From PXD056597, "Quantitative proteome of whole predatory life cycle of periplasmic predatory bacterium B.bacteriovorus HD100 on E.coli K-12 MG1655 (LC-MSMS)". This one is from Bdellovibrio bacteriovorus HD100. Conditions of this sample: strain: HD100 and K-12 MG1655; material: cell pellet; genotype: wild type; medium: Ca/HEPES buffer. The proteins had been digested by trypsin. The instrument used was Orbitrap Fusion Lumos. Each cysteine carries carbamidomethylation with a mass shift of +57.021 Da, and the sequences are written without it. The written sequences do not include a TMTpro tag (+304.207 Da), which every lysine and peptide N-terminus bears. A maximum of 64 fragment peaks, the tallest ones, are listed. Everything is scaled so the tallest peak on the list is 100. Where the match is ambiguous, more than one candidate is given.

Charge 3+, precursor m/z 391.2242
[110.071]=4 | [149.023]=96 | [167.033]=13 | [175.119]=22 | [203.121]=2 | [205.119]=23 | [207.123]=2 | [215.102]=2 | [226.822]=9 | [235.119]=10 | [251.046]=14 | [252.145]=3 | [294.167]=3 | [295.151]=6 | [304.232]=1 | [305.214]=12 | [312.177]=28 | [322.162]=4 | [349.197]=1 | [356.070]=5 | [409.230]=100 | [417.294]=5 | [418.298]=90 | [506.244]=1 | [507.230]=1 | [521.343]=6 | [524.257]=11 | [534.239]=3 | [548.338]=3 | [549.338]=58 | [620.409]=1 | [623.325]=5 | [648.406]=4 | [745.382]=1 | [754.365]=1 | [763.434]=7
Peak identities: {"y1+": 175.119, "y2+": 312.177, "y3+": 409.230, "y3++": 205.119, "y4+": 524.257, "y5+": 623.325, "y6+": 754.365, "b1+": 418.298, "b2+": 549.338, "b3+": 648.406, "b4+": 763.434, "y2-H2O+": 294.167, "y2-NH3+": 295.151, "y4-H2O+": 506.244, "y4-NH3+": 507.230, "a2+": 521.343, "a3+": 620.409, "int PH-CO": 207.123, "int VD": 215.102, "int PH": 235.119, "immonium H": 110.071, "cleaved tag": 305.214}
Proposed peptide: LMVDPHR - 99%
Modifications: only the fixed ones
Monoisotopic mass: 1170.6504 Da
Explained intensity: 71%
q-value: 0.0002
Organism: Bdellovibrio bacteriovorus
Order not shown by the fragments: none